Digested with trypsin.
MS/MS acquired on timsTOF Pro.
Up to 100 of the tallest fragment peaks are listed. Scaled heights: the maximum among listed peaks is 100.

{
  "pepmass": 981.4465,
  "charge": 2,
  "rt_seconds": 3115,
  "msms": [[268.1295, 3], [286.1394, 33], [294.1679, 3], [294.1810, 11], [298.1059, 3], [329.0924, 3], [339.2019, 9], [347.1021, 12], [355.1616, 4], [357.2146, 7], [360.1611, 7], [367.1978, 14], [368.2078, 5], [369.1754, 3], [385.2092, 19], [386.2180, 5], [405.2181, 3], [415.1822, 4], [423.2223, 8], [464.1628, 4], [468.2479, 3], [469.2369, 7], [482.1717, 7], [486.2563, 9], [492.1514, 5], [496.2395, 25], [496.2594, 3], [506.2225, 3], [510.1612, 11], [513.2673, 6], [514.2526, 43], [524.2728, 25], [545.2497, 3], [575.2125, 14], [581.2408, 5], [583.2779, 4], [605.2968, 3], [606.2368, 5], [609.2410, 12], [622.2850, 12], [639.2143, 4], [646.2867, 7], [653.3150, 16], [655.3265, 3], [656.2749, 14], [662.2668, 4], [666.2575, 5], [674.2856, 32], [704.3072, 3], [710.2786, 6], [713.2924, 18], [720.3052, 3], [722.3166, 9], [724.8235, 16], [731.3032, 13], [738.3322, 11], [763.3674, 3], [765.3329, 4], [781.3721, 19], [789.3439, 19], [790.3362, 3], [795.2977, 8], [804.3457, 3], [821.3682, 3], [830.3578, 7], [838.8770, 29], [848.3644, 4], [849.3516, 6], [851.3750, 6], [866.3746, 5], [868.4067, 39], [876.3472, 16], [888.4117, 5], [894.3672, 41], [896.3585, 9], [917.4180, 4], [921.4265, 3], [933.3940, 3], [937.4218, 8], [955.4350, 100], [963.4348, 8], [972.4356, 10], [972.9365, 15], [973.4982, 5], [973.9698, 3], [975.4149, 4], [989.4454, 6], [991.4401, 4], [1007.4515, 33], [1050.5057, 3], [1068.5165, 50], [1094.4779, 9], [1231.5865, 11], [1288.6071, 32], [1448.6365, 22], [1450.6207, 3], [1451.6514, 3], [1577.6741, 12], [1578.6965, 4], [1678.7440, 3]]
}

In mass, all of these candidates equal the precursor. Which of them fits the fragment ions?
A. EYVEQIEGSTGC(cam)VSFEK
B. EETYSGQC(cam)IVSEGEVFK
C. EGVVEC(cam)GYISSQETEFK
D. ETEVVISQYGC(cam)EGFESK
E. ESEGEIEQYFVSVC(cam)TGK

C = EGVVEC(cam)GYISSQETEFK. Matched b and y ions by option: 1 for A, 1 for B, 24 for C, 0 for D and 0 for E.

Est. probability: 0.99
Marked peaks:
294.1810 y2
423.2223 y3
524.2728 y4
653.3150 y5
781.3721 y6
868.4067 y7
955.4350 y8
1068.5165 y9
1231.5865 y10
1288.6071 y11
1448.6365 y12
724.8235 y12++
1577.6741 y13
789.3439 y13++
838.8770 y14++
888.4117 y15++
286.1394 b3
385.2092 b4
514.2526 b5
674.2856 b6
731.3032 b7
894.3672 b8
1007.4515 b9
1094.4779 b10
405.2181 y3-H2O
763.3674 y6-H2O
851.3750 y7-NH3
937.4218 y8-H2O
1050.5057 y9-H2O
830.3578 y14-NH3++
268.1295 b3-H2O
367.1978 b4-H2O
496.2395 b5-H2O
656.2749 b6-H2O
713.2924 b7-H2O
876.3472 b8-H2O
989.4454 b9-H2O
357.2146 a4
486.2563 a5
646.2867 a6
866.3746 a8
972.4356 p-H2O++
972.9365 p-NH3++
329.0924 int. EC(cam)G-H2O
347.1021 int. EC(cam)G